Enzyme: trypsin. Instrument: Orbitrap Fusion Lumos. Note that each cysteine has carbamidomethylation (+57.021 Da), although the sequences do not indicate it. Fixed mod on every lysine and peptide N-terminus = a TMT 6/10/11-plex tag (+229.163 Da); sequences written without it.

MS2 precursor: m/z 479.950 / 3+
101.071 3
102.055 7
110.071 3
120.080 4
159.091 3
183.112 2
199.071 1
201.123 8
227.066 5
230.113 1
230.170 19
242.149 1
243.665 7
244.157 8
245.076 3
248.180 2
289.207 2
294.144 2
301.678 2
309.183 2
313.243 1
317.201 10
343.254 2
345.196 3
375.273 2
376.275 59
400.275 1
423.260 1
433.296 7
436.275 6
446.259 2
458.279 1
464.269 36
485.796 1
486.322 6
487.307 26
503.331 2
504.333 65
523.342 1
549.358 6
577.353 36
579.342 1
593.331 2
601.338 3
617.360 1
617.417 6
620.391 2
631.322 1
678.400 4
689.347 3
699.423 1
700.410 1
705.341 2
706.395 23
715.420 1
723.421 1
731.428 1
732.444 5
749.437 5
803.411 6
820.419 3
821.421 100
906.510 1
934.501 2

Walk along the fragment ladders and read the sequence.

From precursor m/z 479.950 and charge 3+, the neutral mass comes to 1436.828 Da.

y fragments, read from the C-terminus, starting with one water and one proton (19.018):
y1 376.275: +357.257 = K(+229.16)
y2 504.333: +128.058 = Q
y3 617.417: +113.084 = L/I
y4 732.444: +115.027 = D
What remains between the final y ion and the whole peptide (MH+)? 705.39 = residues not identified by this step

Stepping through the b ions from the N-terminus, beginning from a proton (1.007):
b1 317.201: +316.194 = S with the terminal +229.16
b2 464.269: +147.068 = F
b3 577.353: +113.084 = L/I
b4 706.395: +129.042 = E
b5 821.421: +115.026 = D
b6 934.501: +113.080 = L/I
MH+ less water exceeds the last b ion by 485.32, corresponding to a gap, perhaps K(+229.16) + Q

The peptide in the match is SFLEDIQK, at 1436.828 Da by calculation. These steps cannot tell L from I.

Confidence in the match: 99%
Fragment annotation: 101.07: Q immonium | 102.06: E immonium | 120.08: F immonium | 227.07: ED-H2O internal | 230.17: intact tag | 242.15: IQ internal | 244.16: y(2)-NH3²⁺ | 245.08: ED internal | 289.21: a(1) | 317.20: b(1) | 376.28: y(1) | 436.28: a(2) | 446.26: b(2)-H2O | 464.27: b(2) | 486.32: y(2)-H2O | 487.31: y(2)-NH3 | 504.33: y(2) | 549.36: a(3) | 577.35: b(3) | 617.42: y(3) | 678.40: a(4) | 706.40: b(4) | 715.42: y(4)-NH3 | 732.44: y(4) | 803.41: b(5)-H2O | 821.42: b(5) | 906.51: a(6) | 934.50: b(6)